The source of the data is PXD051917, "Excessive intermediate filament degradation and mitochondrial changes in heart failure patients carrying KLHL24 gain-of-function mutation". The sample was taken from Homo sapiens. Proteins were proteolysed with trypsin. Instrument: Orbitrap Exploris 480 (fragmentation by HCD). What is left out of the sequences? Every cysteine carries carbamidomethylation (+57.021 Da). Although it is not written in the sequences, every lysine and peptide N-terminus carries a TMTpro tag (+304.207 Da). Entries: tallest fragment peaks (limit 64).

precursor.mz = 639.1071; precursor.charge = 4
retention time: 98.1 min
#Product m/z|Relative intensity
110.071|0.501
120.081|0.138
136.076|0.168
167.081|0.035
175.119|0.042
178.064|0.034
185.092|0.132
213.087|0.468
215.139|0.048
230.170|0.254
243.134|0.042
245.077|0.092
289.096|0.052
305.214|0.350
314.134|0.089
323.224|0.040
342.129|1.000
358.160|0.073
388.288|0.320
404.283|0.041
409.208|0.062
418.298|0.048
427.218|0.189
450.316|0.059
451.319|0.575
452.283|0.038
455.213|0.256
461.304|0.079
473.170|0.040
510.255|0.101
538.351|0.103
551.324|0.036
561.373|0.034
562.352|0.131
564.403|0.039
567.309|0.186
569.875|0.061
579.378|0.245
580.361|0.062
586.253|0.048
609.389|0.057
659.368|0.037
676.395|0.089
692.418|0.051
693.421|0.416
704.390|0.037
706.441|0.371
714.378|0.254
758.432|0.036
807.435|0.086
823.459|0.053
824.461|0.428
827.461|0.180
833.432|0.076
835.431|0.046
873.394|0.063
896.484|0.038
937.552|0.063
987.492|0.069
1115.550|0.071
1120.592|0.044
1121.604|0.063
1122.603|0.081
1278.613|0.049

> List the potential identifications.
FDFLCQYHKPASK
ID confidence: 0.99
Lower-ranked matches: none

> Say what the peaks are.
110.071 is Imm-H; 120.081 is Imm-F; 136.076 is Imm-Y; 305.214 is cleaved tag; 451.319 is y1; 452.283 is b1; 538.351 is y2; 567.309 is b2; 569.875 is y5++; 609.389 is y3; 706.441 is y4; 714.378 is b3; 827.461 is b4; 987.492 is b5; 1115.550 is b6; 1278.613 is b7

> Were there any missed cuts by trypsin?
No missed cleavages.

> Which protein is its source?
Obg-like ATPase 1 (OLA1, Q9NTK5), residues 71 to 83.

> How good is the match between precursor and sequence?
The calculated m/z comes out at 639.1081, for an error of -1.5 ppm.